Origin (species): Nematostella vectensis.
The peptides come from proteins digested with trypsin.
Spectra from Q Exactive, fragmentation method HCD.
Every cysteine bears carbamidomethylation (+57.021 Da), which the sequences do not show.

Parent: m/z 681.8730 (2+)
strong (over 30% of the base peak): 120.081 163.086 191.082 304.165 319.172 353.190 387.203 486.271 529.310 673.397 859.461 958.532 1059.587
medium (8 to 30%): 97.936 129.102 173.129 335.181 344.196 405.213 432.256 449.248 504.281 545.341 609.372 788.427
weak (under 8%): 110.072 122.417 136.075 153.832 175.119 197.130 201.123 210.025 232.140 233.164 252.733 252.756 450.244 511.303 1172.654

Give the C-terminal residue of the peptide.
That is arginine (R).

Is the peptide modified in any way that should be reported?
Yep: carbamylation on the N-terminus.

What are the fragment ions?
175.119 -> y1 +R, 232.140 -> y2 +G, 319.172 -> y3 +S, 432.256 -> y4 +L, 545.341 -> y5 +L, 673.397 -> y6 +Q, 788.427 -> y7 +D, 859.461 -> y8 +A, 958.532 -> y9 +V, 1059.587 -> y10 +T, 1172.654 -> y11 +L, 191.082 -> b1 +[Carbamyl]-F, 304.165 -> b2 +L, 405.213 -> b3 +T, 504.281 -> b4 +V, 387.203 -> b3-H2O, 486.271 -> b4-H2O, 163.086 -> a1, 173.129 -> TV-CO internal, 201.123 -> TV internal, 120.081 -> imm(F)

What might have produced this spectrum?
[Carbamyl]-FLTVADQLLSGR (90%)